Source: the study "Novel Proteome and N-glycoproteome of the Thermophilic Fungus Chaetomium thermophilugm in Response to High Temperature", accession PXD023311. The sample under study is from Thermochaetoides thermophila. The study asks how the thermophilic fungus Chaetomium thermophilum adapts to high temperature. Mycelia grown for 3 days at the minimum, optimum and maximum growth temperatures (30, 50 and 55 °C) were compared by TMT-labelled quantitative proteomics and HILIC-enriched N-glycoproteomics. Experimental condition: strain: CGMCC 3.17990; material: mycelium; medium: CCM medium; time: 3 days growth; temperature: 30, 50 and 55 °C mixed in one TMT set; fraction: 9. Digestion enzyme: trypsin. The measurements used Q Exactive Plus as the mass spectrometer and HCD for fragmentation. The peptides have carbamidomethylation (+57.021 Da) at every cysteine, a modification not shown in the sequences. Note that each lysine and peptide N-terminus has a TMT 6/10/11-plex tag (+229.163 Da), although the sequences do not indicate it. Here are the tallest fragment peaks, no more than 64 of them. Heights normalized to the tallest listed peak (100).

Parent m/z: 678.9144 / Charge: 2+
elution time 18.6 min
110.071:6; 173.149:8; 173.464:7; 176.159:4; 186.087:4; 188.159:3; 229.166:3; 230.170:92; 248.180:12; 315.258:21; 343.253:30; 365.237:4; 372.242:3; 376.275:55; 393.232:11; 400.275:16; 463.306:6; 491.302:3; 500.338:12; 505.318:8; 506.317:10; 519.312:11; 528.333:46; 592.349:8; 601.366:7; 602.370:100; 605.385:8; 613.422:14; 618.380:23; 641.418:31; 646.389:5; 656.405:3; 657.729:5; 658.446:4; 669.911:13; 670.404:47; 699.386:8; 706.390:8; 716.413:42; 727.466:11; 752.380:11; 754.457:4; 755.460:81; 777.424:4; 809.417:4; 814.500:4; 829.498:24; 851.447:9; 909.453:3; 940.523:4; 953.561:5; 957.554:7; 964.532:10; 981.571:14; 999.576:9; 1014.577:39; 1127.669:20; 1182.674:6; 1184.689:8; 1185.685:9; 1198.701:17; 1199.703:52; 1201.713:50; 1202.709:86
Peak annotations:
m/z 376.28: y1+
m/z 505.32: y2+
m/z 602.37: y3+
m/z 716.41: y4+
m/z 829.50: y5+
m/z 957.55: y6+
m/z 1014.58: y7+
m/z 343.25: b1+
m/z 400.28: b2+
m/z 528.33: b3+
m/z 641.42: b4+
m/z 755.46: b5+
m/z 699.39: y4-NH3+
m/z 940.52: y6-NH3+
m/z 964.53: b7-NH3+
m/z 315.26: a1+
m/z 500.34: a3+
m/z 613.42: a4+
m/z 727.47: a5+
m/z 669.91: p-H2O++
m/z 670.40: p-NH3++
m/z 186.09: int. GQ
m/z 230.17: tag ion
Proposed sequence: LGQLNPEK [99%]
Modified residues: only the fixed ones | Elemental formula: C55[13C]8H107N13[15N]2O17 | Theoretical neutral mass: 1355.8178 Da | Mass error: -2.6 ppm | Explained intensity: 60% | Bond coverage: 7 of 7 | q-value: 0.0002 | Source protein: Orotate phosphoribosyltransferase (CTHT_0029650, G0S8F0) | Organism: Chaetomium thermophilum | Precursor neutral mass: 1355.814 Da